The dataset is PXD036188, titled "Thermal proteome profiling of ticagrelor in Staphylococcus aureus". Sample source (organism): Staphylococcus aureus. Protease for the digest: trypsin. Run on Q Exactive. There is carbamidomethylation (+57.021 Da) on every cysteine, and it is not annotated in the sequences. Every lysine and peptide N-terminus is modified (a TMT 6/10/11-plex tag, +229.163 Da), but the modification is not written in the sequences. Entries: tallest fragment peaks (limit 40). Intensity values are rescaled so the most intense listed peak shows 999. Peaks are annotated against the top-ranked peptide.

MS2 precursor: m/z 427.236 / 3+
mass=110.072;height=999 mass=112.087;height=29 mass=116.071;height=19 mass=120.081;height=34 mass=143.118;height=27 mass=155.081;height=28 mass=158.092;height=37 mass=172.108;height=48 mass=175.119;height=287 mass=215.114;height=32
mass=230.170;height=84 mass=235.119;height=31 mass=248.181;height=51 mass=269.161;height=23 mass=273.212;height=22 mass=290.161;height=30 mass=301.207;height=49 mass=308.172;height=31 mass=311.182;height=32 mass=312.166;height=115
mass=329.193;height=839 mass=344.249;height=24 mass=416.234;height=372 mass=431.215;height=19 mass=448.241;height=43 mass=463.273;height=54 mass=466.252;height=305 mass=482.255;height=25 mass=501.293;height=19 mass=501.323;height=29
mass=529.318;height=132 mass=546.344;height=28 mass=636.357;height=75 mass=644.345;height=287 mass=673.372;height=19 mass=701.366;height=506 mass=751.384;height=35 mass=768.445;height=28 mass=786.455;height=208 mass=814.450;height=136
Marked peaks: {"110.07": "imm(H)", "112.09": "imm(R-17)", "155.08": "internal PG", "158.09": "y1-17", "175.12": "y1", "215.11": "y2-17", "230.17": "whole tag", "235.12": "internal HP", "273.21": "a1", "301.21": "b1", "308.17": "internal GLH", "311.18": "y3-18", "312.17": "y3-17", "329.19": "y3", "416.23": "b2", "448.24": "y4-18", "466.25": "y4", "501.32": "a3", "529.32": "b3", "636.36": "y6", "644.35": "b4", "673.37": "a5", "701.37": "b5", "751.38": "y7", "786.46": "a6", "814.45": "b6"}
Possible identities: {"ADIDGLHPGR": "confident, 99%"}
Modifications: only the fixed ones
Bonds covered: 8 of 9
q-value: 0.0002
Neutral mass: 1278.686 Da